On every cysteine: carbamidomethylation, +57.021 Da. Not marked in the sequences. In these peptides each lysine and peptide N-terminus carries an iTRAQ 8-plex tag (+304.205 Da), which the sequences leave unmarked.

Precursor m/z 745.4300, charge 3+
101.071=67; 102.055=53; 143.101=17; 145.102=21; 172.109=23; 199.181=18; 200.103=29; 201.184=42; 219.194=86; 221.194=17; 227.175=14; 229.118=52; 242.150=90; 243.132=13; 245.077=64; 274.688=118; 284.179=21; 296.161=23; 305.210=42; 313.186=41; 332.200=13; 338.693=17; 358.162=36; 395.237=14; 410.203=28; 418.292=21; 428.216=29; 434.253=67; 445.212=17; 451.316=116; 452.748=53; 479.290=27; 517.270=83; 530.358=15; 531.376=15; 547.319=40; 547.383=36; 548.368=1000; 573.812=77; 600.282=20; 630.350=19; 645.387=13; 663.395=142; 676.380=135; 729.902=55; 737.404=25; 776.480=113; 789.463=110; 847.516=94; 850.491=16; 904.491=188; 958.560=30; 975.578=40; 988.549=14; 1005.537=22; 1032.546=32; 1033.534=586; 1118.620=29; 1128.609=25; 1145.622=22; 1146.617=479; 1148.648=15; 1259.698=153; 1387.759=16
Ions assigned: 451.316 = y1, 548.368 = y2, 274.688 = y2^2+, 663.395 = y3, 332.200 = y3^2+, 776.480 = y4, 847.516 = y5, 975.578 = y6, 434.253 = b1, 676.380 = b3, 789.463 = b4, 904.491 = b5, 1033.534 = b6, 1146.617 = b7, 1259.698 = b8, 1387.759 = b9, 530.358 = y2-H2O, 645.387 = y3-H2O, 479.290 = y6-H2O^2+, 1128.609 = b7-H2O, 1005.537 = a6, 1118.620 = a7, 172.109 = int. QA-CO, 199.181 = int. LL-CO, 200.103 = int. QA, 227.175 = int. LL, 229.118 = int. LD, 242.150 = int. LQ, 243.132 = int. LE, 245.077 = int. DE, 313.186 = int. LQA, 358.162 = int. ELD, 101.071 = imm. Q, 102.055 = imm. E, 305.210 = intact tag
Match: ELELDELLQALDPK, probability 99%
Modified residues: only the fixed ones | Calculated monoisotopic mass: 2233.2667 Da | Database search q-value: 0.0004 | Residues whose order the peaks leave open: L2-E3

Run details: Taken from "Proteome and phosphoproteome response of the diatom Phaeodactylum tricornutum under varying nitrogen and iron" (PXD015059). Species sampled: Phaeodactylum tricornutum. Sample details: material: cells. The digesting enzyme was trypsin. Run on LTQ Orbitrap Velos.